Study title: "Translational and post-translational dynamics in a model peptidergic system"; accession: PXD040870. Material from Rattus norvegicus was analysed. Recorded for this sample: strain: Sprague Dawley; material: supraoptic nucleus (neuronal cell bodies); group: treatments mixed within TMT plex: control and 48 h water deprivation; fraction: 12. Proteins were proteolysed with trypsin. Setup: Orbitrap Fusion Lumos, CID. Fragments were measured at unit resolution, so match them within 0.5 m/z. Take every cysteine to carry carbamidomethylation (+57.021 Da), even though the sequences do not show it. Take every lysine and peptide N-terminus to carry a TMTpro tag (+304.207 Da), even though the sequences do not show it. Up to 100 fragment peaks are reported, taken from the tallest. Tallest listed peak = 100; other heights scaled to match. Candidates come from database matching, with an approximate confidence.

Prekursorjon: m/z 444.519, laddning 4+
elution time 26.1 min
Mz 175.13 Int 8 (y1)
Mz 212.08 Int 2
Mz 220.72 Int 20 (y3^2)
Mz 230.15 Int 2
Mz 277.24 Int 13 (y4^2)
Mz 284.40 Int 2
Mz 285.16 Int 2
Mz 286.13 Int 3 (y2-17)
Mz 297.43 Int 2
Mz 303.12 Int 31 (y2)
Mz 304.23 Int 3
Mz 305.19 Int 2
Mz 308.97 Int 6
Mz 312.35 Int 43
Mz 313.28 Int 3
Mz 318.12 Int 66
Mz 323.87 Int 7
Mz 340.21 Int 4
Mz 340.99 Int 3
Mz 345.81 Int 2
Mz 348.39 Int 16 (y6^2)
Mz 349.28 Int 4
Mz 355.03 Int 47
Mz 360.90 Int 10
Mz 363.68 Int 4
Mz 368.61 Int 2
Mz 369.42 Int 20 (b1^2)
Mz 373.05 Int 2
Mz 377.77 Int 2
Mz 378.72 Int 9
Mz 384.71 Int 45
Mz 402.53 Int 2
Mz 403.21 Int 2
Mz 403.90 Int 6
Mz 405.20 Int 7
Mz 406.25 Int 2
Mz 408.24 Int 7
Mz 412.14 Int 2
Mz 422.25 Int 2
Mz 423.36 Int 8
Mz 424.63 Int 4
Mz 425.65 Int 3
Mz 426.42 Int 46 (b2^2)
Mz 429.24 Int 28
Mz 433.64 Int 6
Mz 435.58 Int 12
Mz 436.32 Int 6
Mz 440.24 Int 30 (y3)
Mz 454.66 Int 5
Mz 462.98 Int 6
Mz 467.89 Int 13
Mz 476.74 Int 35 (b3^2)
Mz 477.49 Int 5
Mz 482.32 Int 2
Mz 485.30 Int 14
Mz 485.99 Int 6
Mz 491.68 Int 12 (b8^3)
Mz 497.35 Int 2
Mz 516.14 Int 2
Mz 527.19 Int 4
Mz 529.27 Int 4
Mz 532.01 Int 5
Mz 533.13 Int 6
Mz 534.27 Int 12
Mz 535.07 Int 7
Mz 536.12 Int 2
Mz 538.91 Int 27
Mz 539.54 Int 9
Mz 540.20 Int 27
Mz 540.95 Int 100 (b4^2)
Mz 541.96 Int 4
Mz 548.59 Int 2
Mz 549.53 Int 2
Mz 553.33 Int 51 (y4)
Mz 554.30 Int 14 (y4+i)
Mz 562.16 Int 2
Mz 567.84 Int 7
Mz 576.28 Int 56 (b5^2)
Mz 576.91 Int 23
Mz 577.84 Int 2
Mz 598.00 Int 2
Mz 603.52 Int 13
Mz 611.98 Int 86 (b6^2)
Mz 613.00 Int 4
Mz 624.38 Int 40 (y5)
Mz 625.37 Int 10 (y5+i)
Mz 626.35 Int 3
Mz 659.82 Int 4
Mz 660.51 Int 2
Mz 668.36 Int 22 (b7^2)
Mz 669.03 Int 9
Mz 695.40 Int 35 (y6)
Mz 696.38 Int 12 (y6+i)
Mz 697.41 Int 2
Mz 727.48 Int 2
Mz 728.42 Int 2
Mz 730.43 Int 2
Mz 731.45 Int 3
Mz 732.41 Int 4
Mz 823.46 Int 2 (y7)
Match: KNTQAALHQR
Certainty: 0.99
Molecular formula: C64[13C]14H133N21[15N]4O21; Calculated mass: 1774.0459 Da; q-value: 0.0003; Precursor neutral mass: 1774.047 Da; Order taken from the database: none